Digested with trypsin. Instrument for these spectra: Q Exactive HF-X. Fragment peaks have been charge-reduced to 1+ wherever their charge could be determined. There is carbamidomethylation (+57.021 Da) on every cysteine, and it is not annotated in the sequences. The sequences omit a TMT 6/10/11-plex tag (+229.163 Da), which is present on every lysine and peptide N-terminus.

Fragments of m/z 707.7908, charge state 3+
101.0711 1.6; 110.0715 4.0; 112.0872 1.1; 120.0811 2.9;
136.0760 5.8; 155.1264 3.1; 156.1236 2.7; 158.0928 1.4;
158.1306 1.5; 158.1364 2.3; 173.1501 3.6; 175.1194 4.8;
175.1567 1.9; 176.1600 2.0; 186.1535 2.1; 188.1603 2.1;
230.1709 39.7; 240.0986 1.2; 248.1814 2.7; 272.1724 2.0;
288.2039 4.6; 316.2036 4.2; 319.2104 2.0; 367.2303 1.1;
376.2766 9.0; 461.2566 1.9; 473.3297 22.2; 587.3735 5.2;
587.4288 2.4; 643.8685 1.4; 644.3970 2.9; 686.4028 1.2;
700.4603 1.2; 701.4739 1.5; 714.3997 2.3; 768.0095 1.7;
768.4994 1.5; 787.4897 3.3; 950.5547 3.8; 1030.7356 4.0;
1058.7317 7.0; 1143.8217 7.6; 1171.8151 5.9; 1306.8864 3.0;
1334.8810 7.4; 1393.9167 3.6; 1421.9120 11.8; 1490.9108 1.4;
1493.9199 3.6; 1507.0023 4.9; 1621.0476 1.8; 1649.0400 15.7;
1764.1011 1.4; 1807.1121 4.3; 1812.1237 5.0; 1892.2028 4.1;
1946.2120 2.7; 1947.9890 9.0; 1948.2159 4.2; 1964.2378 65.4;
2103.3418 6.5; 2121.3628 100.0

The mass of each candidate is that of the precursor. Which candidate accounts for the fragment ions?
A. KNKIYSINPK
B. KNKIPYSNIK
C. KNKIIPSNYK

Option A, KNKIYSINPK. b and y ions that find a matching peak: 14 for A, 6 for B and 6 for C.

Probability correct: 99%
Ion assignments:
136.0760 imm(Y)
230.1709 tag ion
376.2766 y_1
473.3297 y_2
587.3735 y_3
587.4288 b_1
700.4603 y_4
701.4739 b_2
768.0095 b_7²⁺
787.4897 y_5
950.5547 y_6
1030.7356 a_3
1058.7317 b_3
1143.8217 a_4
1171.8151 b_4
1306.8864 a_5
1334.8810 b_5
1393.9167 a_6
1421.9120 b_6
1621.0476 a_8
1649.0400 b_8
2121.3628 parent